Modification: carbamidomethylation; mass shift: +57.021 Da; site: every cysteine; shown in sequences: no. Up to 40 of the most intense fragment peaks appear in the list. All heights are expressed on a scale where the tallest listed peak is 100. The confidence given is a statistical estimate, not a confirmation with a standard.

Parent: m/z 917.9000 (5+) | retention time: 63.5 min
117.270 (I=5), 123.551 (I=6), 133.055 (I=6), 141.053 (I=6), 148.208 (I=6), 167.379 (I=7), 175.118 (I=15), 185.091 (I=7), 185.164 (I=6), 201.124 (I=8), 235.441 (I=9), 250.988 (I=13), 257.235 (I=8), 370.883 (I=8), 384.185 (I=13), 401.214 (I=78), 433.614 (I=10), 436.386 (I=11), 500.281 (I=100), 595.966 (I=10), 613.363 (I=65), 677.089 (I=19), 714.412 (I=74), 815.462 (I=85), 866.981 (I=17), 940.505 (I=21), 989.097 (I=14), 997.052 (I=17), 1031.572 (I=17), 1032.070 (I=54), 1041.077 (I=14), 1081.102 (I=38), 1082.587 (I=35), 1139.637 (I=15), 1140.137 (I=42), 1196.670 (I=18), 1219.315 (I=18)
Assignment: (carb)-IEDWVFRVPHVAIFLSVVICKGFLILCSSLDLTTLVPER
Confidence: tentative, 60%
Fragment matches: y1 = 175.12 | y3 = 401.21 | y4 = 500.28 | y5 = 613.36 | y6 = 714.41 | y7 = 815.46 | y3-NH3 = 384.19 | y10-NH3 = 1139.64 | int(LS) = 201.12

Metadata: The biological material was derived from Homo sapiens. Ion dissociation was performed by HCD.